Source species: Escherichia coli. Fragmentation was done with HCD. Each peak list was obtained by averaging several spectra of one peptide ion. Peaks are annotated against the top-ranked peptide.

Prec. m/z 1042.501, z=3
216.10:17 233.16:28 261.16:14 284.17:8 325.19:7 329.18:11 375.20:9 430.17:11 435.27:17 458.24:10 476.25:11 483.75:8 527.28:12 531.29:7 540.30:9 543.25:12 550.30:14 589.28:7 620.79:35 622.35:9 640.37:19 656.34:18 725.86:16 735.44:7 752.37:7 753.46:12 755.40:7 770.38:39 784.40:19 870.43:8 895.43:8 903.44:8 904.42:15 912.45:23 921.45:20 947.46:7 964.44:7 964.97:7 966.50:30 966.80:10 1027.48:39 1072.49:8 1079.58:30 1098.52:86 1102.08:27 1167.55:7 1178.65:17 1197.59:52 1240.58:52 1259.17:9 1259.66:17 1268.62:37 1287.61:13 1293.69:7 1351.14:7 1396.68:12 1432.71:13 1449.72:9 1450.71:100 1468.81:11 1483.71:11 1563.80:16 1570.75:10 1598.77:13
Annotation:
y3 +FLR	435.27
y4 +D	550.30
y6 +YA	784.40
y7 +Q	912.45
y8 +D	1027.48
y9 +A	1098.52
y10 +V	1197.59
y11 +A	1268.62
b3 +EYH	430.17
b4 +L	543.25
b5 +L	656.34
b6 +N	770.38
b8 +PV	966.50
b8^2	483.75
b9 +I	1079.58
b9^2	540.30
b10 +V	1178.65
b11 +D	1293.69
y7-NH3	895.43
b6-H2O	752.37
b9-H2O^2	531.29
int. FL-CO	233.16
int. FL	261.16
int. LNP	325.19
Likeliest peptide: EYHLLNPVIVDC(+57.02)TSSQ(+0.98)AVADQYADFLR (confidence 99%)
Mods: carbamidomethylation on C12 and deamidation on Q16; Calculated monoisotopic mass: 3124.4812 Da; Share of listed intensity explained: 47%; Taxon: Escherichia coli